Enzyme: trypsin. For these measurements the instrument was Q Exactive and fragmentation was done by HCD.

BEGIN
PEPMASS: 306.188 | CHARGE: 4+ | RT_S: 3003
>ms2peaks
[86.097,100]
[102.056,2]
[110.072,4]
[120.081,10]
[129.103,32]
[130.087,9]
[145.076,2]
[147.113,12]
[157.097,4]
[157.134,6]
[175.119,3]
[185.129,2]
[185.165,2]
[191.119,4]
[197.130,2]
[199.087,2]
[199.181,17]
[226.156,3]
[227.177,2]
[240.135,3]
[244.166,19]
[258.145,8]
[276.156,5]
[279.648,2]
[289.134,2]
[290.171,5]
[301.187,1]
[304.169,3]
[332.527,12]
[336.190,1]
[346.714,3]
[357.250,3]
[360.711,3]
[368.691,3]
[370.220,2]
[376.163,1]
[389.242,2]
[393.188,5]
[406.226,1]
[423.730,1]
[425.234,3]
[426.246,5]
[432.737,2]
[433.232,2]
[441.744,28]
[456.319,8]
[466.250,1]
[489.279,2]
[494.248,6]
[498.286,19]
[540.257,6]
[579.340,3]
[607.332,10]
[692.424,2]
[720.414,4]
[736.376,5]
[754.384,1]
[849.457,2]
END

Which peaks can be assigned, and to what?
imm(L/I): 86.097
imm(E): 102.056
imm(H): 110.072
y1-H2O: 129.103
y1-NH3: 130.087
y1: 147.113
internal-IA-CO: 157.134
internal-IA: 185.129
a2: 199.181
b2: 227.177
y2-H2O: 258.145
y2: 276.156
y8^3+: 332.527
y9^3+: 370.220
y3: 389.242
y6^2+: 406.226
y7-H2O^2+: 432.737
y7-NH3^2+: 433.232
y7^2+: 441.744
y8-H2O^2+: 489.279
internal-AREH: 494.248
y8^2+: 498.286

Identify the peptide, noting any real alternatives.
LIIAREHIEK
Confidence: 0.99

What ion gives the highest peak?
The ion at m/z 86.097 is imm(L/I), corresponding to the immonium ion of leucine or isoleucine.

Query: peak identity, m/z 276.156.
The ion y2 gives the peak at m/z 276.156; it corresponds to the last 2 residues (EK), charge 1+.

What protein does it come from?
Medium-chain specific acyl-CoA dehydrogenase, mitochondrial (Acadm, P45952), residues 409 to 418.